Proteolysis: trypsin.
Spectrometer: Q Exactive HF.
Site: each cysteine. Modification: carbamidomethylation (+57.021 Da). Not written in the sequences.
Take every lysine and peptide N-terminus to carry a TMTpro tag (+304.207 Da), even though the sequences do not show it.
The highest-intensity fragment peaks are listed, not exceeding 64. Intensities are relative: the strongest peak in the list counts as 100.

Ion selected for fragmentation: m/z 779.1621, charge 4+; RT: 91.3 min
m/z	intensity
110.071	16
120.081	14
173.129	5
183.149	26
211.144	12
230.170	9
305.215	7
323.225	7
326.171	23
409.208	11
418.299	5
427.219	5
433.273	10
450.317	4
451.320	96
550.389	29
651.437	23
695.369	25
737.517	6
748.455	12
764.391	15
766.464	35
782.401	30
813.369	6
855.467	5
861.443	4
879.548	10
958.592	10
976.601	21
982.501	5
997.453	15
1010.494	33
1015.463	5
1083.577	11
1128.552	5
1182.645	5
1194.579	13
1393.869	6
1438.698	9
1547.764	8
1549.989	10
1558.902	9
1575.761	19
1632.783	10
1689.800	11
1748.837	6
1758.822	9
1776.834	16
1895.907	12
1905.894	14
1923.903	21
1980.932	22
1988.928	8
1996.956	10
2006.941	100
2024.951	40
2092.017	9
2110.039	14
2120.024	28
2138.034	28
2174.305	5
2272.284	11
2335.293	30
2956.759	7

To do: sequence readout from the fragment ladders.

Since the precursor at m/z 779.1621 has charge 4+, its neutral mass is 3112.619 Da.

Reading the y ions from the C-terminus, with water plus a proton (19.018) as the start:
y1 451.320: +432.302 = K(+304.21)
y2 550.389: +99.069 = V
y3 651.437: +101.048 = T
y4 766.464: +115.027 = D
y5 879.548: +113.084 = L/I
y6 976.601: +97.053 = P
Remaining mass between the last y ion and MH+: 2137.03 = a gap of unknown composition

Start at 1.007 (a proton) and follow the b series from the N-terminus:
b1 433.273: +432.266 = Q with the terminal +304.21
b3 695.369: +262.096 = a gap consistent with D + F, or M + M
b4 782.401: +87.032 = S
b6 1010.494: +228.093 = a gap consistent with D + L/I, or E + V, or M + P, or N + N
b8 1194.579: +184.085 = a gap consistent with P + S
b10 1438.698: +244.119 = a gap consistent with F + P, or L/I + M
b11 1575.761: +137.063 = H
b12 1632.783: +57.022 = G
b13 1689.800: +57.017 = G
b14 1776.834: +87.034 = S
b15 1923.903: +147.069 = F
b16 2024.951: +101.048 = T
b17 2138.034: +113.083 = L/I

These steps get as far as Q{262.096}S{228.093}{184.085}{244.119}HGGSFTLPLDTVK, leaving the gaps open. Leu and Ile weigh the same, so both are written L.

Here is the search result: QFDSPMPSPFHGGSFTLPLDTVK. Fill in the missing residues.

262.096 Da is FD, whose residues add up to 262.095.
228.093 Da is PM, whose residues add up to 228.093.
184.085 Da is PS, whose residues add up to 184.085.
244.119 Da is PF, whose residues add up to 244.121.
The whole peptide comes to 3112.619 Da, against 3112.619 measured.

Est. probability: 0.99
Peak identities:
- 451.320: y1
- 550.389: y2
- 651.437: y3
- 766.464: y4
- 879.548: y5
- 976.601: y6
- 433.273: b1
- 695.369: b3
- 782.401: b4
- 1010.494: b6
- 1194.579: b8
- 1438.698: b10
- 1575.761: b11
- 1632.783: b12
- 1689.800: b13
- 1776.834: b14
- 1923.903: b15
- 2024.951: b16
- 2138.034: b17
- 748.455: y4-H2O
- 958.592: y6-H2O
- 764.391: b4-H2O
- 861.443: b5-H2O
- 1758.822: b14-H2O
- 1905.894: b15-H2O
- 2006.941: b16-H2O
- 2120.024: b17-H2O
- 982.501: a6
- 1547.764: a11
- 1748.837: a14
- 1895.907: a15
- 1996.956: a16
- 2110.039: a17
- 183.149: int. LP-CO
- 211.144: int. LP
- 326.171: int. PLD
- 427.219: int. PLDT
- 110.071: Imm-H
- 120.081: Imm-F
- 305.215: intact tag